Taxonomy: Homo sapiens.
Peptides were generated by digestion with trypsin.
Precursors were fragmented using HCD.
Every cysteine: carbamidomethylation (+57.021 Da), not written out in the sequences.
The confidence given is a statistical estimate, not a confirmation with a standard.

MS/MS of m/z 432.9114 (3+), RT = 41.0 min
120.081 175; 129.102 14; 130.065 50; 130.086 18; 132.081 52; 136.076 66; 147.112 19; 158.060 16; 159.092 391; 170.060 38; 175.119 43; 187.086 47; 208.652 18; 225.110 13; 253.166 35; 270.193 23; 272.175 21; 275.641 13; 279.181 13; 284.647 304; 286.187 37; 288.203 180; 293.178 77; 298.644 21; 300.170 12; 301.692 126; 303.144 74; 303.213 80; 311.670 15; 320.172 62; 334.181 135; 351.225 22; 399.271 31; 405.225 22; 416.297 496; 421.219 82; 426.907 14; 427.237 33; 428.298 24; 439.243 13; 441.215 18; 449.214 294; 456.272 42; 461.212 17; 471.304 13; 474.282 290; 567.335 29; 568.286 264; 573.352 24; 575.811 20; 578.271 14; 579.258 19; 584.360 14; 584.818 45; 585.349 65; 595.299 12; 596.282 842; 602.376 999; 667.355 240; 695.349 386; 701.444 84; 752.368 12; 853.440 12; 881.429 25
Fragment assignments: [(602.376, "y4"), (596.282, "b4"), (416.297, "y3"), (159.092, "Imm-W"), (695.349, "b5"), (449.214, "b3"), (568.286, "a4"), (667.355, "a5"), (120.081, "Imm-F"), (301.692, "y4++"), (701.444, "y5"), (421.219, "a3"), (303.213, "y2"), (293.178, "y4-NH3++"), (303.144, "b2-NH3"), (136.076, "Imm-Y"), (585.349, "y4-NH3"), (320.172, "b2"), (456.272, "int. WLR"), (286.187, "y2-NH3"), (427.237, "p-NH3+++"), (399.271, "y3-NH3"), (567.335, "y8++"), (881.429, "b6"), (270.193, "int. LR"), (351.225, "y5++"), (298.644, "b4++"), (272.175, "int. WL-CO"), (575.811, "b8++"), (147.112, "y1"), (579.258, "b4-NH3"), (130.086, "y1-NH3"), (208.652, "y3++"), (441.215, "b6++"), (426.907, "p-H2O+++"), (129.102, "y1-H2O"), (578.271, "b4-H2O"), (225.110, "b3++"), (300.170, "int. WL"), (853.440, "a6")]
Proposed peptides: {"YREFVWLRK": "confident, 99%"}
Modifications: none; Chemical formula: C63H93N17O13; Monoisotopic mass: 1295.7139 Da; Precursor error: -1.2 ppm; Cleavages seen: 8 of 8; Taxon: Homo sapiens; Neutral mass: 1295.712 Da; Residues whose order the peaks leave open: none